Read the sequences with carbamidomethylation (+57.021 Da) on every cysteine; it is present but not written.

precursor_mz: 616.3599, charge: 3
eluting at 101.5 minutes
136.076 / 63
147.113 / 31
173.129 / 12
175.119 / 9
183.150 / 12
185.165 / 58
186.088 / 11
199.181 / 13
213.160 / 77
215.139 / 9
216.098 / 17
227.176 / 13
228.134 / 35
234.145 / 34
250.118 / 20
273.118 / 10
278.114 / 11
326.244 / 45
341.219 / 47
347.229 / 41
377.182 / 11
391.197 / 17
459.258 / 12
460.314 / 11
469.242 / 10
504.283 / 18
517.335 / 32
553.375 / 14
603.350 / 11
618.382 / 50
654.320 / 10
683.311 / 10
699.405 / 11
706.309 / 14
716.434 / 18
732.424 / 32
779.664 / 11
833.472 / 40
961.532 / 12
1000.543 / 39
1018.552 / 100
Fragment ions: 136.076 (Imm-Y); 147.113 (y1); 185.165 (a2); 186.088 (GGA internal); 199.181 (LL-CO internal); 213.160 (b2); 216.098 (TN internal); 227.176 (LL internal); 228.134 (LN internal); 234.145 (y2); 250.118 (NY-CO internal); 273.118 (NTG internal); 278.114 (NY internal); 326.244 (b3); 341.219 (LLN internal); 347.229 (y3); 391.197 (LNY internal); 460.314 (y4); 504.283 (LLNY internal); 517.335 (y5); 553.375 (b5); 618.382 (y6); 699.405 (b6-NH3); 716.434 (b6); 732.424 (y7); 833.472 (y8); 961.532 (y10); 1000.543 (y11-H2O); 1018.552 (y11)
Peptide: VLLLNYIGGATNTGILSK - 99%
Mods: none | Formula: C84H143N21O25 | Precursor mass error: +0.8 ppm | Matched intensity: 87% | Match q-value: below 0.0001 | Protein match: Protoporphyrinogen oxidase (KK1_003887, A0A151SSA5) | Residues: 430-447 | Taxon: Cajanus cajan | Precursor neutral mass: 1846.058 Da | Order not fixed by the main ion series: V1-L2, L4-N5, G9-A10

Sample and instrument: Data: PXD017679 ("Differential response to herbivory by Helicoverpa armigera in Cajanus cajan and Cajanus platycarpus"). The sample comes from Cajanus cajan. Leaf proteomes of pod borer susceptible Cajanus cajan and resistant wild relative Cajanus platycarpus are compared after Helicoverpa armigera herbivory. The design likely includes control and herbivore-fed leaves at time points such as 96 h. Enzyme: trypsin. Source instrument: Q Exactive HF.